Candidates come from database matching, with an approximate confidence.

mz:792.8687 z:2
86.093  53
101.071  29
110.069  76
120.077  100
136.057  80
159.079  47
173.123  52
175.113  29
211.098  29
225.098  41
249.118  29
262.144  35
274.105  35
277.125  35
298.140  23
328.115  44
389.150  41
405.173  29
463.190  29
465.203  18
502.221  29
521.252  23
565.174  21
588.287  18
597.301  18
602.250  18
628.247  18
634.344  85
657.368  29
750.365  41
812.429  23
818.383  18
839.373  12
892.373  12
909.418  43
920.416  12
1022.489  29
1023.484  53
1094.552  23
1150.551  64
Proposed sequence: SAFEGALC(+57.02)DLC(+57.02)VSR (99%)
Theoretical neutral mass: 1583.7072 Da
Precursor mass error: +9.9 ppm
Intensity explained: 30%
Bonds covered: 8 of 13
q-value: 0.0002
Measured neutral mass: 1583.723 Da
Peak identities: 175.113: y1, 262.144: y2, 521.252: y4, 634.344: y5, 909.418: y7, 1022.489: y8, 1150.551: y10, 159.079: b2, 892.373: y7-NH3, 818.383: b8-H2O, 389.150: int. LC(+57.02)D

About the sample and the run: Digestion: trypsin.